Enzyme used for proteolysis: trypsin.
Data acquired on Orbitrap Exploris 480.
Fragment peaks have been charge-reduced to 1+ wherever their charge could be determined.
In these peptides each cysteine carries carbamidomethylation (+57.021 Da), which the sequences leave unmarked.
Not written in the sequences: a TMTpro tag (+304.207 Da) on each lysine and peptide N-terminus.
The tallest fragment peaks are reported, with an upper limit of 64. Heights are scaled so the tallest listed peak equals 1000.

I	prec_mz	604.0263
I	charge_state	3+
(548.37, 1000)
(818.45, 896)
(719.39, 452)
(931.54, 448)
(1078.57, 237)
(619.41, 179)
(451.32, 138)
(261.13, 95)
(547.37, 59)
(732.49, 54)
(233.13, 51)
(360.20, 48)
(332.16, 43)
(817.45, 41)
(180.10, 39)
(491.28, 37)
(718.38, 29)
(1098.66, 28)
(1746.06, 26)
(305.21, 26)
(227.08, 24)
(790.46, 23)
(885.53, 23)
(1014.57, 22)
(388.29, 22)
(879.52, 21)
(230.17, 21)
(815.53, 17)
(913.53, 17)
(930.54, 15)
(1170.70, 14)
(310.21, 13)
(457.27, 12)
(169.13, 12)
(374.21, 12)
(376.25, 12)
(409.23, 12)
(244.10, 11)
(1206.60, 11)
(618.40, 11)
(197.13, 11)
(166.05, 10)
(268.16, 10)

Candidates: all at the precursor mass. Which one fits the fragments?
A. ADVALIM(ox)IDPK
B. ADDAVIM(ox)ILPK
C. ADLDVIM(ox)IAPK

Candidate C: ADLDVIM(ox)IAPK. Counting the matched b and y ions gives 4 for A, 4 for B and 12 for C.

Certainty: almost certain, 99%
Peak annotations: int(IM(ox)-28) = 233.13 | int(IM(ox)) = 261.13 | intact tag = 305.21 | y3^2+ = 310.21 | int(M(ox)IA) = 332.16 | int(VIM(ox)) = 360.20 | int(IM(ox)I) = 374.21 | b1 = 376.25 | y1 = 451.32 | b2 = 491.28 | y2 = 548.37 | y3 = 619.41 | b4 = 719.39 | y4 = 732.49 | a5 = 790.46 | y5-64 = 815.53 | b5 = 818.45 | y5 = 879.52 | b6-18 = 913.53 | b6 = 931.54 | b7-64 = 1014.57 | b7 = 1078.57